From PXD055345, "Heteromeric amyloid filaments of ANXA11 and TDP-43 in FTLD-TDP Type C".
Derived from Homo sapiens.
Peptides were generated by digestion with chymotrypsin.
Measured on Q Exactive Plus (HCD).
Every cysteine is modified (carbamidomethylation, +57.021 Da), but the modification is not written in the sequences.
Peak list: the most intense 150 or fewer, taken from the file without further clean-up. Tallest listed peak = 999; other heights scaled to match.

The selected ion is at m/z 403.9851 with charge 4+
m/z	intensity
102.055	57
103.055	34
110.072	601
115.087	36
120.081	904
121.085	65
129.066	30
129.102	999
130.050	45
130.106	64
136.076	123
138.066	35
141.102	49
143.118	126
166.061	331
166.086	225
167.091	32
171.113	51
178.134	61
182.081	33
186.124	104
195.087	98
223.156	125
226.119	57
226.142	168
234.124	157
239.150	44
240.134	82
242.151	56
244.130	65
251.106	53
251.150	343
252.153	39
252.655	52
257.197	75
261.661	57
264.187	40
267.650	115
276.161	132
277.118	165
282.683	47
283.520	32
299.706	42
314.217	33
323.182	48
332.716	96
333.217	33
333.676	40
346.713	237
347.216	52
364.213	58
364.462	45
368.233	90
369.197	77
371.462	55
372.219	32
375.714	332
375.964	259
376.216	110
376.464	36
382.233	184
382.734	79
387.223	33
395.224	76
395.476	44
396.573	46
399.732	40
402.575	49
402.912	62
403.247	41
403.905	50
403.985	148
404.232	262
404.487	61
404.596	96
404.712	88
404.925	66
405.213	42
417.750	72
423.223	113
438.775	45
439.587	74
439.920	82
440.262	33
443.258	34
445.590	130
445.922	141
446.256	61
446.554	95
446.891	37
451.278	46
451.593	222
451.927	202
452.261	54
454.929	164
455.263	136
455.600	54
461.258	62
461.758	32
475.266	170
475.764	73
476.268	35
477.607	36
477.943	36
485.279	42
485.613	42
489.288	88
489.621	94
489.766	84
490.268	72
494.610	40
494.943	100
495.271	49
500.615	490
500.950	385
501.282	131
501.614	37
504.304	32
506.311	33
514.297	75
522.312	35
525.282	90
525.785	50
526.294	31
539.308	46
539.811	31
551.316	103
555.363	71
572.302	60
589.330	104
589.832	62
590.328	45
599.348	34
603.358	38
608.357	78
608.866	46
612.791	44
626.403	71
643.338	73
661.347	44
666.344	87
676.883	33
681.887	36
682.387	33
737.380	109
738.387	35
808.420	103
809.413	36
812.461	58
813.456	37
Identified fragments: y(1) at 166.086 | y(3) at 423.223 | y(4) at 551.316 | y(4)(2+) at 276.161 | y(5) at 666.344 | y(5)(2+) at 333.676 | y(6) at 737.380 | y(6)(2+) at 369.197 | y(7) at 808.420 | y(8)(2+) at 461.258 | y(9)(2+) at 489.766 | y(10)(2+) at 525.282 | y(11)(2+) at 589.330 | y(13)(2+) at 681.887 | y(13)(3+) at 454.929 | y(14)(3+) at 500.615 | y(14)(4+) at 375.714 | b(2) at 251.150 | b(5)(2+) at 282.683 | b(7)(2+) at 346.713 | b(9)(2+) at 438.775 | y(2)-18 at 277.118 | y(3)-18 at 405.213 | y(4)-17(2+) at 267.650 | a(2) at 223.156 | p-17(4+) at 399.732 | p(4+) at 403.985 | int. AG at 129.066 | int. GL-28 at 143.118 | int. HG-28 at 167.091 | int. GL at 171.113 | int. GK at 186.124 | int. HG at 195.087 | int. AGL at 242.151 | int. DK at 244.130 | int. KK at 257.197 | int. GKK at 314.217 | int. HGK at 323.182 | int. ADKK at 443.258 | int. HGKK at 451.278 | imm(E) at 102.055 | imm(H) at 110.072 | imm(F) at 120.081 | imm(F) M+1 at 121.085 | b(2) M+1 at 252.153 | b(7)(2+) M+1 at 347.216 | y(14)(4+) M+1 at 375.964 | y(14)(4+) M+2 at 376.216 | y(14)(4+) M+3 at 376.464 | p(4+) M+1 at 404.232 | y(13)(3+) M+1 at 455.263 | y(13)(3+) M+2 at 455.600 | y(8)(2+) M+1 at 461.758 | y(9)(2+) M+1 at 490.268 | y(14)(3+) M+1 at 500.950 | y(14)(3+) M+2 at 501.282 | y(14)(3+) M+3 at 501.614 | y(10)(2+) M+1 at 525.785 | y(11)(2+) M+1 at 589.832 | y(11)(2+) M+2 at 590.328 | y(13)(2+) M+1 at 682.387 | y(6) M+1 at 738.387
Top hit: IHGKKAGLAADKKEF [99%]
Modifications: none | Formula: C73H121N21O20 | Calculated monoisotopic mass: 1611.9097 Da | Mass error: +1.0 ppm | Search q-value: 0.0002 | Protein match: Cytoskeleton-associated protein 5 (CKAP5, Q14008) | Position in protein: 500-514 | Organism: Homo sapiens | Precursor neutral mass: 1611.911 Da | Order not shown by the fragments: G3-K4, K13-E14